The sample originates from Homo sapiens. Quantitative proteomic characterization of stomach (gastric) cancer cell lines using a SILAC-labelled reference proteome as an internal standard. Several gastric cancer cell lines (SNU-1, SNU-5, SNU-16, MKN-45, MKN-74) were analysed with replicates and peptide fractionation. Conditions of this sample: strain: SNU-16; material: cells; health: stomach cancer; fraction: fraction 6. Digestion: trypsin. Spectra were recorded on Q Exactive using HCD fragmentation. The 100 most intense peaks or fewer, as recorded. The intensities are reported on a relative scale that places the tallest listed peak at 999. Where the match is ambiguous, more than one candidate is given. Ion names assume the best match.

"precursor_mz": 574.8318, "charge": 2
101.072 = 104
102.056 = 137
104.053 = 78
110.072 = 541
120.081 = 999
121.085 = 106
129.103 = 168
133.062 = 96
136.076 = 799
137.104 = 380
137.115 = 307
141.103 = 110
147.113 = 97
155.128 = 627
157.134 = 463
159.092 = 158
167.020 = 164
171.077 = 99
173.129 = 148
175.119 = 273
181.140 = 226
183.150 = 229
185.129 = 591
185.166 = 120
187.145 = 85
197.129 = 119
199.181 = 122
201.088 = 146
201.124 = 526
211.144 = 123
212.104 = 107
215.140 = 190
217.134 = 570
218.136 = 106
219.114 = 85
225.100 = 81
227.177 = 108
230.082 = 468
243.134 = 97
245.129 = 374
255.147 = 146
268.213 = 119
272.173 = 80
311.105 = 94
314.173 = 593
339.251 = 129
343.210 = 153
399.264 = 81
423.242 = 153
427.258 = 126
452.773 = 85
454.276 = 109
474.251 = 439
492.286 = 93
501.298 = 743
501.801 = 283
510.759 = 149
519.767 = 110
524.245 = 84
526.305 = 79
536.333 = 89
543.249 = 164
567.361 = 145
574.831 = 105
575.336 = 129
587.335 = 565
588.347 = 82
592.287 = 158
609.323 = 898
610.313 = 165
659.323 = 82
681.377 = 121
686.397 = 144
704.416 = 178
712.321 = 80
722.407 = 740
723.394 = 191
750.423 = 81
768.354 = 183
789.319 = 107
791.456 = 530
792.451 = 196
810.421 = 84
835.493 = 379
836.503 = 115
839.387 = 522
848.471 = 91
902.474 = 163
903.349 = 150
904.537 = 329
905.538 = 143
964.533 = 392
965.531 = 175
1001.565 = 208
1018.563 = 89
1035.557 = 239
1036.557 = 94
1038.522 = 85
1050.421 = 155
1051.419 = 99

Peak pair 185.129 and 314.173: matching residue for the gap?
For a gap of 129.044, the match is glutamate (E), with residue mass 129.043.

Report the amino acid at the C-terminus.
R, that is, arginine.

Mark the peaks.
y1 +R[Label:13C(6)] = 181.14; y3 +QN = 423.24; y4 +W = 609.32; y5 +I = 722.41; y6 +I = 835.49; y7 +E = 964.53; b2 +LA = 185.13; b3 +E = 314.17; b4 +I = 427.26; a2 = 157.13; a4 = 399.26; parent++ = 574.83; immonium Q = 101.07; immonium E = 102.06; immonium W = 159.09; parent++ 13C = 575.34; y6 13C = 836.50; y7 13C = 965.53

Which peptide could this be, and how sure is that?
LAEIIWQNR[Label:13C(6)]
Chance of being right: 0.99
Also possible: -

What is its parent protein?
Signal transducer and activator of transcription 5A (STAT5A, P42229), residues 282 to 290 (not unique: other genes encoding it, 1).

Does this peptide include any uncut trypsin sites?
Zero missed sites.

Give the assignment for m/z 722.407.
mz=722.407; ion=y5; description=the last 5 residues (IWQNR), charge 1+

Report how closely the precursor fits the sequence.
theoretical_mz=574.8295; error=+3.9 ppm.